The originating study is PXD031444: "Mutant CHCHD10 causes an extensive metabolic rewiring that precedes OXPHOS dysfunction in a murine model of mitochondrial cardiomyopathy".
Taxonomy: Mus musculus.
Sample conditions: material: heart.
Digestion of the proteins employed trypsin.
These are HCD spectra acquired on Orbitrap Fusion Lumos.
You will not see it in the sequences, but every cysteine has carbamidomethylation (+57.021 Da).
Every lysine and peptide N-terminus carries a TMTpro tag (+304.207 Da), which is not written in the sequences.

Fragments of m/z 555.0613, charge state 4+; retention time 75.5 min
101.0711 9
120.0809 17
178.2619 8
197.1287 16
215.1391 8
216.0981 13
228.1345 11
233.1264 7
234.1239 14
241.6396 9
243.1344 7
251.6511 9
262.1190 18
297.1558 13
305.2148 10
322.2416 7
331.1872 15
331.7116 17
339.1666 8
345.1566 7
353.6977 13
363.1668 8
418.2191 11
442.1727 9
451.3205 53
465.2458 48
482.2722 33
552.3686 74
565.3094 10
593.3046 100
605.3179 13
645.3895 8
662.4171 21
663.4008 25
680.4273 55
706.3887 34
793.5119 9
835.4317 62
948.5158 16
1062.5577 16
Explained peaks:
593.30,b2
552.37,y2
835.43,b4
680.43,y3
451.32,y1
465.25,b1
706.39,b3
663.40,y3-NH3
662.42,y3-H2O
262.12,internal NF
331.71,y3-H2O 2+
120.08,imm F
948.52,b5
1062.56,b6
197.13,internal TL-H2O
234.12,internal NF-CO
216.10,internal NT
228.13,internal IN
305.21,cleaved tag
565.31,a2
793.51,y4
101.07,imm Q
363.17,internal FNT
215.14,internal TL
345.16,internal FNT-H2O
243.13,internal LE
Call: CQLEINFNTLQTK
Match confidence: very strong, 99%
PTMs: only the fixed ones | Theoretical neutral mass: 2216.2120 Da | Precursor mass error: +1.8 ppm | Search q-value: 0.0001 | Precursor neutral mass: 2216.216 Da | Residues the ladder does not order: F7-T9